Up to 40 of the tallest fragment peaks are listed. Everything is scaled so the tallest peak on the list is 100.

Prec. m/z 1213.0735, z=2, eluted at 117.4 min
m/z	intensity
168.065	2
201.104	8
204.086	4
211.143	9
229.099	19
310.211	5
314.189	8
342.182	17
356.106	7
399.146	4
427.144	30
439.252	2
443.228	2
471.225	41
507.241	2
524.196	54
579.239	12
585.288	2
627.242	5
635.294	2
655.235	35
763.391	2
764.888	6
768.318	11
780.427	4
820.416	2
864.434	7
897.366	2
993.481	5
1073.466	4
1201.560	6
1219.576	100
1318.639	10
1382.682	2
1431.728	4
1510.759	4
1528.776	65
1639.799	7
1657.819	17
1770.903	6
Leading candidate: (-17.03)-QEDAPMIEPLVPEETKQSSGEK (high)
Elemental formula: C103H165N25O40S
Error: -1.7 ppm
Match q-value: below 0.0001
Observed mass: 2424.132 Da
Order not fixed by the main ion series: Q1-D3, P12-E13, S18-K22
Peak identities: 201.104 internal PM-CO, 211.143 internal PL, 229.099 internal PM, 310.211 internal PLV, 342.182 internal PMI, 356.106 b3, 399.146 a4, 427.144 b4, 439.252 internal EPLV, 471.225 internal PMIE, 507.241 y5, 524.196 b5, 585.288 internal PEETK, 627.242 a6, 635.294 y6, 655.235 b6, 763.391 y7, 764.888 y14 2+, 768.318 b7, 820.416 y15-H2O 2+, 864.434 y8, 897.366 b8, 993.481 y9, 1201.560 y11-H2O, 1219.576 y11, 1318.639 y12, 1431.728 y13, 1510.759 y14-H2O, 1528.776 y14, 1639.799 y15-H2O, 1657.819 y15, 1770.903 y16

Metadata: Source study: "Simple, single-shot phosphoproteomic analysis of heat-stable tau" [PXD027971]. Organisms in this study: Macaca mulatta and Rattus norvegicus. Experimental condition: material: dorsolateral prefrontal cortex; time: 28.6 years of age; age group: aged; extract: heat-stable fraction, total lysate (unenriched). Proteolysis was carried out with trypsin. Spectra were acquired on Q Exactive.